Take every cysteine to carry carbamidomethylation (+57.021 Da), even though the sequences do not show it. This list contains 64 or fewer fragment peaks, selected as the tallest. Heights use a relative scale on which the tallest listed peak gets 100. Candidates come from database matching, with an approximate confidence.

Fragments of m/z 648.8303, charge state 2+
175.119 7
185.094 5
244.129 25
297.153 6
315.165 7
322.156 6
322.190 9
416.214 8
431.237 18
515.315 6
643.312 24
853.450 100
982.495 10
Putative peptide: SGVAEPLPDAQGR
Confidence: very strong
PTMs: none | Molecular formula: C54H89N17O20 | Monoisotopic mass: 1295.6470 Da | Precursor error: -0.7 ppm | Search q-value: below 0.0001 | Species: Pseudomonas aeruginosa | Precursor neutral mass: 1295.646 Da
Fragment assignments: 175.12 y1+ | 244.13 b3+ | 297.15 b4-H2O+ | 315.17 b4+ | 322.16 y6++ | 431.24 y4+ | 643.31 y6+ | 853.45 y8+ | 982.50 y9+

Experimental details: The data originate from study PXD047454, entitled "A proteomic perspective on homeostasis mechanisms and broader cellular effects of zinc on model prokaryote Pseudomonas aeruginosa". Organism(s): Pseudomonas aeruginosa PAO1. Recorded for this sample: material: cells; medium: M9 minimal medium; time: 16 h (mid-log phase). Digestion was done with trypsin. Instrument for these spectra: Q Exactive.